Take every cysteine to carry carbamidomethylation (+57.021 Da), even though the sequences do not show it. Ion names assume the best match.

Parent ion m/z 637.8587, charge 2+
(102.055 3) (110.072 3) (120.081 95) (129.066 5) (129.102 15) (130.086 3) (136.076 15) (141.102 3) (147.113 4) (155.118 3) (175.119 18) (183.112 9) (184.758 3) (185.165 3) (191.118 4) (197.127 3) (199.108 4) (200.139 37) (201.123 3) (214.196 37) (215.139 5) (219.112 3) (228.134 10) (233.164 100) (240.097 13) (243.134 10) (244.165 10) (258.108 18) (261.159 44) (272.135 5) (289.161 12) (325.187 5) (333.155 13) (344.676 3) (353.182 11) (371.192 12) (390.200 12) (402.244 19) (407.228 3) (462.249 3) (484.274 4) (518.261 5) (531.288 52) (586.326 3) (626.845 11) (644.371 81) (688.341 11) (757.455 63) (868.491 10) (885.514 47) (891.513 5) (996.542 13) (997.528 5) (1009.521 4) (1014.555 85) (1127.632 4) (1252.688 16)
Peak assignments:
* 233.164 = a2
* 120.081 = F immonium
* 1014.555 = y8
* 644.371 = y5
* 757.455 = y6
* 531.288 = y4
* 885.514 = y7
* 261.159 = b2
* 200.139 = int(LN-28)
* 402.244 = y3
* 175.119 = y1
* 258.108 = int(EQ)
* 996.542 = y8-18
* 240.097 = int(EQ-18)
* 390.200 = b3
* 289.161 = y2
* 371.192 = int(LEQ)
* 353.182 = int(LEQ-18)
* 868.491 = y7-17
* 243.134 = int(LE)
* 228.134 = int(LN)
* 215.139 = int(LE-28)
* 272.135 = y2-17
* 997.528 = y8-17
* 518.261 = b4
* 1127.632 = y9
* 484.274 = int(LEQL)
* 102.055 = E immonium
Peptide call: FLEQLIELNR [near certain]
Elemental formula: C58H95N15O17; Calculated monoisotopic mass: 1273.7030 Da; Mass error: -0.1 ppm; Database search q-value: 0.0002; Protein match: C4-type zinc ribbon domain-containing protein (NAMH_1454, B9L658); Precursor neutral mass: 1273.703 Da; Residues whose order the peaks leave open: none

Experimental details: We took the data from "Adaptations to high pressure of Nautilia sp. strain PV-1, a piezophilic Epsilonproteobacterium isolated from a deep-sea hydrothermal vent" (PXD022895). The sample derives from Nautilia sp. PV-1. The sample: strain: PV-1; material: cells; genome: NZ_CP026530. Proteolytic enzyme: trypsin. The experiment used Q Exactive HF as its mass spectrometer.